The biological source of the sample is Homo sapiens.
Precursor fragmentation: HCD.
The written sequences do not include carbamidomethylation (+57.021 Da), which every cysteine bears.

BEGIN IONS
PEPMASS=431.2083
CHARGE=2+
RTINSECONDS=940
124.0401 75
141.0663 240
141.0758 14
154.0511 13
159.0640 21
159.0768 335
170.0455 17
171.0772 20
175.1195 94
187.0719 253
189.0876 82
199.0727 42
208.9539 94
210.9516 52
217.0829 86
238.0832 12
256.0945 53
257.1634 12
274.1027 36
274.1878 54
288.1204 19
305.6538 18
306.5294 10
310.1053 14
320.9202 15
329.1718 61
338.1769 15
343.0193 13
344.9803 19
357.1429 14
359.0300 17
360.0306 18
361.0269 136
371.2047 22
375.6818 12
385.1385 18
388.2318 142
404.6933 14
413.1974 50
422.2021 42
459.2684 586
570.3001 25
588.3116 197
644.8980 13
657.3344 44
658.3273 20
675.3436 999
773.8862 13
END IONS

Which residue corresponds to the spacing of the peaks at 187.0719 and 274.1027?
A difference of 87.0308 is observed; it matches serine (S), residue mass 87.0320.

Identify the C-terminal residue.
Arginine [R].

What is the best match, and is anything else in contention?
  GESEANVR, 0.99

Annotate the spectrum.
y6 675.3436; y4 459.2684; a2 159.0768; b2 187.0719; y5 588.3116; y3 388.2318; y1 175.1195; int(ES) 217.0829; int(ES-CO) 189.0876; y6-H2O²⁺ 329.1718; y2 274.1878; b3-H2O 256.0945; y6-H2O 657.3344; int(ES-H2O) 199.0727; p-H2O²⁺ 422.2021; b3 274.1027; y5-H2O 570.3001; y3-NH3 371.2047; int(SEA) 288.1204; b4-H2O 385.1385; y6²⁺ 338.1769; y2-NH3 257.1634

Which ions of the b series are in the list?
b2 and b3.

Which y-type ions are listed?
y1, y2, y3, y4, y5 and y6.